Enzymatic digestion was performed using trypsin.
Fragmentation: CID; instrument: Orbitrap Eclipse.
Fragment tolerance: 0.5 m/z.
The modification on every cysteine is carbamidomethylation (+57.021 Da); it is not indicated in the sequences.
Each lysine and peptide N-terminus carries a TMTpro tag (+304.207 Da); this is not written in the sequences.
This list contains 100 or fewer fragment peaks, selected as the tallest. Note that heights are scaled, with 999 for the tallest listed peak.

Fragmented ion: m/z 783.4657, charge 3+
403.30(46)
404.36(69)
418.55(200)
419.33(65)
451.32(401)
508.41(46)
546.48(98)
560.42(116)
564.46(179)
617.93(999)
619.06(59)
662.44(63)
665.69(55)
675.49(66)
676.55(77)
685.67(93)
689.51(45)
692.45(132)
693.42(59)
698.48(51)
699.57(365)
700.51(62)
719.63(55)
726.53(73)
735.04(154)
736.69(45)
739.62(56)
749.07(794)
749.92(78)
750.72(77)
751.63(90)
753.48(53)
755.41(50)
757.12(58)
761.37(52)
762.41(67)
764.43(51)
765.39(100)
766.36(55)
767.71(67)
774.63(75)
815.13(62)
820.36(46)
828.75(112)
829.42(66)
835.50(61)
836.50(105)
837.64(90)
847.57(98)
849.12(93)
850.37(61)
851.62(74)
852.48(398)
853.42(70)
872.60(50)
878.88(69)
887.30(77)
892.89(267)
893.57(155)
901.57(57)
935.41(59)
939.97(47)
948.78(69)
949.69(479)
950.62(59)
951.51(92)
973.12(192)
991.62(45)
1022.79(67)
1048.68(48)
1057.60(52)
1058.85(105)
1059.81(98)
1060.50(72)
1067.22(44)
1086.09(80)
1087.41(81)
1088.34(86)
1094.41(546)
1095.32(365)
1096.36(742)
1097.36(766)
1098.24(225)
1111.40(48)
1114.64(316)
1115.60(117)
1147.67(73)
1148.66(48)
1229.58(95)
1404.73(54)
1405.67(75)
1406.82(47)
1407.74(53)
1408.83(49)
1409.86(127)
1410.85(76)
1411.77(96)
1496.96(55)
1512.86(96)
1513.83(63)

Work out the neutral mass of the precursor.
2347.375 Da, which is the difference m/z − 1.00728 multiplied by 3.

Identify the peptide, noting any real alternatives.
VKPSVDYVCQLK - very high, 99%

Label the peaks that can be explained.
mz,ion
404.36,b1
451.32,y1
546.48,y2-H2O
560.42,b5++
564.46,y2
617.93,b6++
692.45,y3
693.42,y3 M+1
699.57,b7++
749.07,b8++
835.50,y4-NH3
836.50,b2
852.48,y4
853.42,y4 M+1
892.89,b10++
949.69,b11++
951.51,y5
973.12,y11++
1114.64,y6
1115.60,y6 M+1
1229.58,y7
1496.96,b8
1512.86,y10
1513.83,y10 M+1

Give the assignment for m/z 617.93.
Assignment for m/z 617.93: b6++, i.e. the first 6 residues (VKPSVD), charge 2+.

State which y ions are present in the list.
y1, y2, y3, y4, y5, y6, y7, y10 and y11.

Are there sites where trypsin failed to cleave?
None present.

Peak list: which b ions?
b1, b2, b5, b6, b7, b8, b10 and b11.